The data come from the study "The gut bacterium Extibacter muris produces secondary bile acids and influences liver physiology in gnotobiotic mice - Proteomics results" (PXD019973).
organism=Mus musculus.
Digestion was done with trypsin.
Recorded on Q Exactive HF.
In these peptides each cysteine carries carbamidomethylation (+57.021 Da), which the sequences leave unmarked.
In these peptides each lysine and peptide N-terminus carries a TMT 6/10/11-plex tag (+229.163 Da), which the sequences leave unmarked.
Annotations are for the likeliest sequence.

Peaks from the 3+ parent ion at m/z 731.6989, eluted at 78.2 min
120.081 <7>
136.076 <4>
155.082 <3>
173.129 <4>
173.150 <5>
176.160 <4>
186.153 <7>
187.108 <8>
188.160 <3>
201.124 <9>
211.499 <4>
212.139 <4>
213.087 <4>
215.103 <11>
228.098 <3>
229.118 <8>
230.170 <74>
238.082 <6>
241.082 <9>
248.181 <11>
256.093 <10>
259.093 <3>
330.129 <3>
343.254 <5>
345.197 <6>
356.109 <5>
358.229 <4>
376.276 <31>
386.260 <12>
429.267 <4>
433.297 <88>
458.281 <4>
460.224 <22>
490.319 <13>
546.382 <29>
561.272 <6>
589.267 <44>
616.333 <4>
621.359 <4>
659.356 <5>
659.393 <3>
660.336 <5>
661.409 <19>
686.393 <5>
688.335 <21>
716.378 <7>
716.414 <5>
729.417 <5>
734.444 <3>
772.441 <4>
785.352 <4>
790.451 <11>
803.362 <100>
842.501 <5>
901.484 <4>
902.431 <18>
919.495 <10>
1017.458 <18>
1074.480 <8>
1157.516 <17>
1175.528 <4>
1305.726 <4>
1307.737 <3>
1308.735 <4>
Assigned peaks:
- 173.129: int(TV-28)
- 187.108: int(VD-28)
- 201.124: int(TV)
- 215.103: int(VD)
- 229.118: int(EV)
- 230.170: whole tag
- 241.082: int(EE-18)
- 259.093: int(EE)
- 330.129: int(DVD)
- 345.197: b1
- 376.276: y1
- 433.297: y2
- 460.224: b2
- 546.382: y3
- 561.272: a3
- 589.267: b3
- 660.336: a4
- 661.409: y4
- 688.335: b4
- 772.441: y5-18
- 785.352: b5-18
- 790.451: y5
- 803.362: b5
- 901.484: y6-18
- 902.431: b6
- 919.495: y6
- 1017.458: b7
- 1074.480: b8
- 1157.516: b9-18
- 1175.528: b9
Possible sequences: {"DDEVDVDGTVEEDLGK": "near certain, 99%"}
Elemental formula: C86[13C]8H151N19[15N]2O38
Precursor error: +0.5 ppm
Matched intensity: 77%
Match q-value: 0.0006
Protein match: Endoplasmin (Hsp90b1, P08113)
Position in protein: 22-37
Protein's organism: Mus musculus
Specificity: one end was not made by the enzyme
Residues whose order the peaks leave open: none